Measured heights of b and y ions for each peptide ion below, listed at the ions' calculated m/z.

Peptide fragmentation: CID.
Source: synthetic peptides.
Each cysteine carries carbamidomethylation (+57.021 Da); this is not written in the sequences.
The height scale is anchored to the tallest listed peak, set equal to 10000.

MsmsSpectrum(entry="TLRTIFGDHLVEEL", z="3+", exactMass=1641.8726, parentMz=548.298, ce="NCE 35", moz=[756.396,691.875,627.354,390.187,521.277,261.145,577.819,529.761,366.724,585.372,456.227,489.255,452.748,911.447,215.139,586.303,293.190,371.240,427.716,739.398,732.440,472.288,1058.515,395.235,370.203,854.425,1041.548,771.420,904.489,186.124,602.340,236.648,1154.632,789.462], i=[10000,4128,2859,532,457,261,185,117,75,75,72,65,58,37,24,23,21,21,20,18,18,15,15,15,13,11,8,7,6,5,5,5,2,1], ion=["b13²⁺","b12²⁺","b11²⁺","y3","b9²⁺","y2","b10²⁺","y9²⁺","b6²⁺","b5","y8²⁺","y4","b8²⁺","y8","b2","y10²⁺","b5²⁺","b3","y7²⁺","y6","b6","b4","y9","b7²⁺","y6²⁺","y7","b9","y13²⁺","b8","b3²⁺","y5","b4²⁺","b10","b7"])

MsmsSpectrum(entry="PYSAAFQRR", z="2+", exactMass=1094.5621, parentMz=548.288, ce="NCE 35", moz=[921.458,418.230,499.762,261.123,175.119,348.155,490.230,835.453,374.714,606.347,677.384,419.193,459.279,748.421,765.357,461.233,331.220,637.298,998.517,339.196,303.677], i=[10000,6689,5684,5059,4900,4211,3247,2964,2283,2074,1954,1636,1584,1417,1158,1113,1108,887,740,688,486], ion=["b8","y7²⁺","y8²⁺","b2","y1","b3","b5","y7","y6²⁺","y4","y5","b4","y3","y6","b7","b8²⁺","y2","b6","y8","y5²⁺","y4²⁺"])

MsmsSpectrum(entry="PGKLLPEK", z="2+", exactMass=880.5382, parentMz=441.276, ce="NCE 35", moz=[373.208,509.345,599.376,735.440,486.292,784.493,396.261,283.176,392.750,364.239,727.471,147.113,368.224,276.155,606.397,155.081,255.176,300.192,243.650], i=[10000,8823,5513,4954,4436,4216,4050,3083,3066,2515,2083,1938,1072,785,737,612,486,305,179], ion=["y3","b5","y5","b7","y4","y7","b4","b3","y7²⁺","y6²⁺","y6","y1","b7²⁺","y2","b6","b2","b5²⁺","y5²⁺","y4²⁺"])

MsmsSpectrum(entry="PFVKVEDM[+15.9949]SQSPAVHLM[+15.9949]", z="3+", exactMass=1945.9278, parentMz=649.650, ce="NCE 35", moz=[683.354,770.387,589.282,624.273,632.798,851.911,342.181,571.360,344.197,891.448,925.445,449.726,815.430,566.760,525.252,245.128,700.403,898.445,834.906,385.697,586.302,962.465,481.736,416.196,985.477,1049.497,493.242,472.292,515.265,1264.588,1177.556,802.376,738.329,716.842,279.137,766.377,408.219,688.795,681.324,286.184,1132.513,1247.539,258.136], i=[10000,9287,5786,4854,3911,3623,2651,1461,1357,1196,1187,1157,1146,1132,1121,1110,1023,995,940,891,881,870,865,806,776,774,715,690,625,592,503,477,352,323,314,281,207,184,166,117,97,87,56], ion=["y6","y7","b10²⁺","y11²⁺","b11²⁺","y15²⁺","y6²⁺","b5","b3","b16²⁺","y16²⁺","y8²⁺","b7","y10²⁺","b9²⁺","b2","b6","y8","b15²⁺","y7²⁺","y5","b8","b8²⁺","y3","y9","b9","y9²⁺","b4","y4","b11","b10","y14²⁺","y13²⁺","b13²⁺","y2","b14²⁺","b7²⁺","y12²⁺","b12²⁺","b5²⁺","y10","y11","y4²⁺"])

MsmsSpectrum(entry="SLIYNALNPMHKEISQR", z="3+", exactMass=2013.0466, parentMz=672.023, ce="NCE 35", moz=[850.930,907.473,769.399,563.295,712.377,620.317,314.207,662.351,201.123,503.294,756.387,632.336,449.249,760.431,676.859,390.210,775.435,380.719,812.929,897.490,889.478,1125.583,514.769,477.271,591.314,1254.630,303.178,986.531,1117.571,1239.626,920.475,1028.531,252.150], i=[10000,5103,4812,1910,1747,1631,641,470,357,328,323,319,319,318,311,272,235,211,201,166,157,151,142,134,131,68,53,46,42,41,35,22,15], ion=["y14²⁺","y15²⁺","y13²⁺","y9²⁺","y12²⁺","y10²⁺","b3","b6","b2","y4","b13²⁺","y5","y7²⁺","y6","y11²⁺","y3","b7","y6²⁺","b14²⁺","y7","b8","y9","y8²⁺","b4","b5","b11","y2","b9","b10","y10","b16²⁺","y8","y4²⁺"])

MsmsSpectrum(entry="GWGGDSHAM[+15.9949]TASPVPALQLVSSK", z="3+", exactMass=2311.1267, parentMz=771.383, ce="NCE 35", moz=[942.562,685.793,471.785,1138.683,569.845,1035.020,613.361,544.217,1174.458,587.733,996.486,1370.579,1225.715,1087.426,1041.630,636.259,1006.510,661.388,915.341,533.329,1083.518,920.485,699.404,845.509,321.177,508.698,473.178,697.269,826.380,946.952,521.319,734.320,648.880,1016.389,244.108,977.999,876.969,1040.002,560.210,301.130,420.245,890.410,331.198,808.440,423.258,458.174,1397.800,774.472,358.151,384.657,1538.669,1296.752,234.145], i=[10000,7891,4377,3799,3228,2832,2308,2070,1989,1619,1417,1371,1338,1039,856,798,606,588,554,518,477,461,448,423,418,411,410,405,349,313,290,285,278,277,264,251,198,184,157,144,116,109,105,104,100,78,73,62,47,45,35,32,24], ion=["y9","b14²⁺","y9²⁺","y11","y11²⁺","y21²⁺","y12²⁺","b11²⁺","b12","b12²⁺","b20²⁺","b14","y12","b11","y10","b13²⁺","y20²⁺","y6","b9","y5","b22²⁺","y18²⁺","y14²⁺","y8","y3","b10²⁺","b5","b7","b17²⁺","b19²⁺","y10²⁺","b15²⁺","y13²⁺","b10","b2","y19²⁺","y17²⁺","b21²⁺","b6","b3","y4","b18²⁺","y6²⁺","y16²⁺","y8²⁺","b9²⁺","y14","y7","b4","b8²⁺","b16","y13","y2"])

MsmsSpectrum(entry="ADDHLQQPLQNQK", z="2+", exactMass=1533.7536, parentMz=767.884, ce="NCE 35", moz=[727.410,808.358,674.852,680.300,552.241,983.527,617.339,1096.611,1146.554,855.468,1018.495,389.214,439.157,517.273,694.831,1260.597,630.357,630.802,1388.655,732.365,905.411,275.171,453.209,573.781,548.809,428.238,302.098,1233.670,492.267,364.208,1348.697,404.683], i=[10000,7231,6128,3860,3376,2969,2465,2230,1946,1471,1338,1273,1162,928,793,589,463,463,403,310,181,160,152,87,55,34,31,19,15,12,10,8], ion=["y6","b7","y11²⁺","b6","b5","y8","y10²⁺","y9","b10","y7","b9","y3","b4","y4","b12²⁺","b11","y5","b11²⁺","b12","y12²⁺","b8","y2","b8²⁺","b10²⁺","y9²⁺","y7²⁺","b3","y10","y8²⁺","y6²⁺","y11","b7²⁺"])

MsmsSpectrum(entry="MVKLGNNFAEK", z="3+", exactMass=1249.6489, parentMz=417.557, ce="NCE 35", moz=[560.311,510.777,347.193,231.116,494.261,892.452,147.113,552.779,452.739,379.205,390.188,488.258,608.304,757.403,361.677,276.155,529.317,446.730,247.634,643.360,359.211,304.656,779.368,472.295,722.347,322.183,174.100,265.162,975.508,904.471,180.109], i=[10000,8174,2263,1187,1162,432,426,384,381,354,347,328,326,252,237,191,187,184,184,181,170,155,130,97,85,51,41,26,23,18,17], ion=["y10²⁺","y9²⁺","y3","b2","y4","y8","y1","b10²⁺","b8²⁺","b7²⁺","y7²⁺","b9²⁺","y5","b7","y6²⁺","y2","b5","y8²⁺","y4²⁺","b6","b3","y5²⁺","y7","b4","y6","b6²⁺","y3²⁺","b5²⁺","b9","b8","b3²⁺"])